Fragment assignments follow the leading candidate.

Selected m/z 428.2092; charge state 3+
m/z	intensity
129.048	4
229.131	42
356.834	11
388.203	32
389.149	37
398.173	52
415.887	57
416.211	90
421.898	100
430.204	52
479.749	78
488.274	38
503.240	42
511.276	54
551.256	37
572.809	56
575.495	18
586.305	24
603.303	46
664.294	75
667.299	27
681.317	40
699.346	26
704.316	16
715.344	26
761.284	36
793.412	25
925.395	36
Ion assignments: 488.274 -> y4 | 603.303 -> y5 | 388.203 -> b3 | 551.256 -> b4 | 398.173 -> b6^2 | 229.131 -> y2-NH3 | 503.240 -> y8-H2O^2
First choice: MKQYEDELAR
Est. probability: 90%
Formula: C54H87N15O19S
Calculated monoisotopic mass: 1281.6023 Da
Bonds covered: 4 of 9
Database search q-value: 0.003
Organism: Chlamydomonas reinhardtii
Measured neutral mass: 1281.606 Da
Order taken from the database: M1-Q3, E7-R10

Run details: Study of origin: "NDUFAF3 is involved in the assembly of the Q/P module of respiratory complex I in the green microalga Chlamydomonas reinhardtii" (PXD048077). The sample comes from Chlamydomonas reinhardtii. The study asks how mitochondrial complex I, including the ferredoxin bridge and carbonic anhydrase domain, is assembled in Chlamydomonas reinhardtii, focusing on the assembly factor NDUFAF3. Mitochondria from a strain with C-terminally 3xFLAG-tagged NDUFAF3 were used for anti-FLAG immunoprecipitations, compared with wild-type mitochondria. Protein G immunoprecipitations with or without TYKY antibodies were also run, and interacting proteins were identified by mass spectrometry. The sample: material: purified mitochondria; extract: immunoprecipitation eluate. The peptides result from digestion with trypsin. MS instrument: Q Exactive.